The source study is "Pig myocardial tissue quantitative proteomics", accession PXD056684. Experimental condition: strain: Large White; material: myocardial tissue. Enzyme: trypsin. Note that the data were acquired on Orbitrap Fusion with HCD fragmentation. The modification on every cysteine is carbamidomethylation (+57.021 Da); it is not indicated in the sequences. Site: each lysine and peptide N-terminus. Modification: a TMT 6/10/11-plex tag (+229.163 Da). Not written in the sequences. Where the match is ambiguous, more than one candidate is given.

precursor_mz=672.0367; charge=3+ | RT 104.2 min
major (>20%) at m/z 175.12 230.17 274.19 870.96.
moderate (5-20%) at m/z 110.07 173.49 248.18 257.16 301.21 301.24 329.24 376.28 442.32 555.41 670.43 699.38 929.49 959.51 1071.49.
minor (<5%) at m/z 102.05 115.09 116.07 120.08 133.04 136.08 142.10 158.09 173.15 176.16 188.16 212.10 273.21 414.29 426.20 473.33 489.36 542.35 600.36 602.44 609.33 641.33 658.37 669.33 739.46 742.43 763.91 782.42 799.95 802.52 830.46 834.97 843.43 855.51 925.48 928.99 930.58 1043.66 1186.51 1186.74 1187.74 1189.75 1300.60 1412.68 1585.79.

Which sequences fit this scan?
1. VILDCELSRPNVDVR (confidence 99%)

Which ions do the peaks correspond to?
immonium E (102.05), immonium C(cam) (133.04), y1-17 (158.09), y1 (175.12), internal PN (212.10), cleaved tag (230.17), y2-17 (257.16), y2 (274.19), a1 (301.24), b1 (329.24), internal PNVD (426.20), b2 (442.32), b3 (555.41), b9^2 (658.37), b4 (670.43), y6 (699.38), b11^2 (763.91), b5 (830.46), y14^2 (843.43), b13^2 (870.96), y8-17 (925.48), b6 (959.51)

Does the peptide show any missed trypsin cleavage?
None present.

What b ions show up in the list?
b1, b2, b3, b4, b5, b6, b9, b11 and b13.

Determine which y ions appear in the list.
y1, y2, y6 and y14.

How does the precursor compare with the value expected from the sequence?
The calculated m/z equals 672.0366; accordingly, the error equals +0.1 ppm.